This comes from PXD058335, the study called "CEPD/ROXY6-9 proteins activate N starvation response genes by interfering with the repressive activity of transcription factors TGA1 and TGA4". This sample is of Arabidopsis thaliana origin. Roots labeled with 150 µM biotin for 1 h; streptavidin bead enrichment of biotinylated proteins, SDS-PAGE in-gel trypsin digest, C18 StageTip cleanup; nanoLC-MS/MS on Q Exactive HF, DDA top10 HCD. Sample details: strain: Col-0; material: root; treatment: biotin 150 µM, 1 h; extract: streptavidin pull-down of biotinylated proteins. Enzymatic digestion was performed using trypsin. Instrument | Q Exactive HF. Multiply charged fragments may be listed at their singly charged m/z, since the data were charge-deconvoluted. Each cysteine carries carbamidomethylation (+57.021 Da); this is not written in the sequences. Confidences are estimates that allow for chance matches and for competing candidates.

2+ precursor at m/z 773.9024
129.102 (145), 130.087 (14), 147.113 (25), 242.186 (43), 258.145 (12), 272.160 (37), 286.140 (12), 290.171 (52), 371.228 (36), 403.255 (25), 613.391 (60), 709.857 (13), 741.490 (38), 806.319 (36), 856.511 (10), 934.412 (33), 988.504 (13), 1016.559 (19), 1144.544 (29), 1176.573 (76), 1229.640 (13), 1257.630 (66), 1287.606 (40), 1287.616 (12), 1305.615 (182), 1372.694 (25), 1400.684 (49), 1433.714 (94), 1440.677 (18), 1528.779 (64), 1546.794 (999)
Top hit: LKECCDKPLLE[Methyl]K 90%
Mods: methylation on E11
Chemical formula: C66H115N17O21S2
Monoisotopic mass: 1545.7895 Da
Precursor error: +0.5 ppm
Precursor neutral mass: 1545.790 Da
What each peak is:
* 129.102 = y1-H2O
* 130.087 = y1-NH3
* 147.113 = y1
* 242.186 = b2
* 258.145 = internal KE
* 272.160 = y2-H2O
* 290.171 = y2
* 371.228 = b3
* 403.255 = y3
* 613.391 = y5
* 741.490 = y6
* 806.319 = b6
* 856.511 = y7
* 934.412 = b7
* 1144.544 = b9
* 1176.573 = y9
* 1229.640 = a10
* 1257.630 = b10
* 1287.606 = y10-H2O
* 1305.615 = y10
* 1372.694 = a11
* 1400.684 = b11
* 1433.714 = y11
* 1546.794 = precursor